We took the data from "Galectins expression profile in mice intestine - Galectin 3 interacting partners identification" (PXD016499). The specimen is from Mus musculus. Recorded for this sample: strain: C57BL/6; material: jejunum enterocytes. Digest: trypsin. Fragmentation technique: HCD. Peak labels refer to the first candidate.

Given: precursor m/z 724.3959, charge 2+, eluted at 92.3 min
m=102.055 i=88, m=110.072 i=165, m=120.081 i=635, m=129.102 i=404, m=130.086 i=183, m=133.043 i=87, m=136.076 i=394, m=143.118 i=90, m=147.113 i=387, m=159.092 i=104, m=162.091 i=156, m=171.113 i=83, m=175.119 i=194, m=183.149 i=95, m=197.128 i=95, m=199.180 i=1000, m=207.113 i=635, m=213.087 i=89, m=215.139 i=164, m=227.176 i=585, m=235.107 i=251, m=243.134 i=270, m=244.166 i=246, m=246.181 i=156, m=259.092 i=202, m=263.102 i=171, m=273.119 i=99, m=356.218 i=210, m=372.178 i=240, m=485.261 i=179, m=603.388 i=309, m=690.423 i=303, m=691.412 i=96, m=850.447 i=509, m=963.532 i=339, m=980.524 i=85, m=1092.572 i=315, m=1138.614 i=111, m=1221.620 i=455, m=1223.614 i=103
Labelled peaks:
y1	147.113
y2	246.181
y5	603.388
y6	690.423
y7	850.447
y8	963.532
y9	1092.572
y10	1221.620
b2	227.176
b3	356.218
b4	485.261
y1-H2O	129.102
y1-NH3	130.086
a2	199.180
int(LE-CO)	215.139
int(LE)	243.134
int(EE)	259.092
int(LEE)	372.178
imm(E)	102.055
imm(F)	120.081
imm(C(cam))	133.043
Best hit: ILEELC(+57.02)SPFIVK
ID confidence: confident
Modified residues: carbamidomethylation on C6
Chemical formula: C67H110N14O19S
Monoisotopic mass: 1446.7792 Da
Mass error: -1.4 ppm
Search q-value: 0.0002
Taxon: Mus musculus